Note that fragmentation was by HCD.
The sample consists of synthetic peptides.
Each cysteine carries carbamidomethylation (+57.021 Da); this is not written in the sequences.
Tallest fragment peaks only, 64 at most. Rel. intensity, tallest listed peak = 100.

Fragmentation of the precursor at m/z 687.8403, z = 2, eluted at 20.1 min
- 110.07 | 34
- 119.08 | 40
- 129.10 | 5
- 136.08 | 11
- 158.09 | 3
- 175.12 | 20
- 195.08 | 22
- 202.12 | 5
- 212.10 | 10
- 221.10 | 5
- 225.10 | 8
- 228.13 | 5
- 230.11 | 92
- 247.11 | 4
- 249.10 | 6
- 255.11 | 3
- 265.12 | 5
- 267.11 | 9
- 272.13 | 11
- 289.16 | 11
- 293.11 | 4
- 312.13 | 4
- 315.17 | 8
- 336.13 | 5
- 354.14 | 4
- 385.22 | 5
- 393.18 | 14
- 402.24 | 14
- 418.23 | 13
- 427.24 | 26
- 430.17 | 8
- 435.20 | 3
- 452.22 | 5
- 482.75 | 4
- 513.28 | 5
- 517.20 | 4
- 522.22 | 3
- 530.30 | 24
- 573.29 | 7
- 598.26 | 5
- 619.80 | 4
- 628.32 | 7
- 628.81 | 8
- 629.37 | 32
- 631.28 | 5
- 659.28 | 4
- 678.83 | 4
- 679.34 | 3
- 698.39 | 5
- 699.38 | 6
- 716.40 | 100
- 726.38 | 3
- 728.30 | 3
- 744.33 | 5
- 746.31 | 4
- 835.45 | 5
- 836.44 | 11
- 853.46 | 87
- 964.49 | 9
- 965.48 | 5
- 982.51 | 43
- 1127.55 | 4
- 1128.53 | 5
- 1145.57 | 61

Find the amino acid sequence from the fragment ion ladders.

Precursor neutral mass is 1373.666 Da (m/z 687.8403, charge state 2+).

We read the y series from the C-terminus, starting from water plus a proton (19.018):
y1 175.12: +156.10 = R
y2 289.16: +114.04 = N
y3 402.24: +113.08 = L/I
y4 530.30: +128.06 = Q
y5 629.37: +99.07 = V
y6 716.40: +87.03 = S
y7 853.46: +137.06 = H
y8 982.51: +129.05 = E
y9 1145.57: +163.06 = Y
Remainder from the last y ion to MH+: 229.10 = perhaps Q + T (order unknown)

b series | from N-terminus | start H+ (1.007):
b2 230.11: +229.10 = perhaps Q + T (order unknown)
b3 393.18: +163.07 = Y
b4 522.22: +129.04 = E
b5 659.28: +137.06 = H
b6 746.31: +87.03 = S

These singly charged ions give only part of the sequence: {229.10}YEHSVQLNR. Mass does not tell L from I, so L stands for either.

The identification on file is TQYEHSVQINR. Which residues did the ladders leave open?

TQ accounts for the 229.10 gap (calc. 229.106).
Calculated mass 1373.669 Da; observed 1373.666 Da.

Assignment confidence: 99%
Peak identities:
  716.40 y6
  230.11 b2
  853.46 y7
  1145.57 y9
  982.51 y8
  110.07 H immonium
  629.37 y5
  427.24 y7^2
  530.30 y4
  175.12 y1
  402.24 y3
  393.18 b3
  418.23 y7-18^2
  289.16 y2
  272.13 y2-17
  136.08 Y immonium
  836.44 y7-17
  212.10 b2-18
  964.49 y8-18
  267.11 int. EH
  225.10 int. HS
  430.17 int. YEH
  628.81 y10-17^2
  315.17 int. SVQ
  628.32 y10-18^2
  573.29 y9^2
  249.10 int. EH-18
  699.38 y6-17
  698.39 y6-18
  513.28 y4-17
  835.45 y7-18
  452.22 int. HSVQ
  1128.53 y9-17
  336.13 int. EHS-18
  202.12 a2
  631.28 a5
  965.48 y8-17
  385.22 y3-17
  265.12 int. YE-28
  228.13 int. VQ
  1127.55 y9-18
  293.11 int. YE
  354.14 int. EHS
  746.31 b6
  678.83 precursor-18^2
  517.20 int. YEHS
  482.75 y8-18^2
  659.28 b5
  158.09 y1-17
  728.30 b6-18
  522.22 b4